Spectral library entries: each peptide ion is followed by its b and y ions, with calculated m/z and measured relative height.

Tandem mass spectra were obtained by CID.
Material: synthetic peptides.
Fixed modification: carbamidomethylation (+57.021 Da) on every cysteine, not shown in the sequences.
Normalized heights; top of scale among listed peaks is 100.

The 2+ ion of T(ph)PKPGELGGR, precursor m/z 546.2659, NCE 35
343.185	2	y7(2+)
402.246	4	y4
407.169	31	b3
455.759	100	y9(2+)
531.289	1	y5
588.310	1	y6
685.363	63	y7
690.286	1	b6
813.458	1	y8

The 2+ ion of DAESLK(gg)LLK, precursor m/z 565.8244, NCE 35
187.071	17	b2
260.197	21	y2
316.114	15	b3
373.281	40	y3
403.146	9	b4
408.271	2	y6(2+)
472.792	33	y7(2+)
508.311	54	y8(2+)
516.230	12	b5
615.419	69	y4
728.503	32	y5
758.368	20	b6
815.535	100	y6
871.452	21	b7
944.578	28	y7
984.536	68	b8

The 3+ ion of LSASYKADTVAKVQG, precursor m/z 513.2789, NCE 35
201.123	8	b2
301.187	2	y6(2+)
351.711	2	y7(2+)
359.193	2	b4
409.224	2	y8(2+)
418.711	2	b8(2+)
431.261	5	y4
444.743	2	y9(2+)
469.235	4	b9(2+)
502.298	25	y5
554.288	2	b11(2+)
590.322	8	y11(2+)
601.367	4	y6
633.838	13	y12(2+)
650.351	1	b6
667.869	2	b13(2+)
669.357	100	y13(2+)
702.414	2	y7
712.873	37	y14(2+)
731.899	5	b14(2+)
836.415	2	b8
937.463	4	b9

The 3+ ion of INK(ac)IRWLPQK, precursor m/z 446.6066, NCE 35
147.113	2	y1
228.134	6	b2
243.158	1	y4(2+)
275.171	1	y2
334.216	8	b5(2+)
372.224	10	y3
398.240	7	b3
414.248	12	y6(2+)
427.256	12	b6(2+)
470.790	17	y7(2+)
483.798	3	b7(2+)
511.324	3	b4
532.324	2	b8(2+)
555.843	66	y8(2+)
596.353	4	b9(2+)
612.864	100	y9(2+)
671.388	2	y5
853.504	1	b6
966.588	2	b7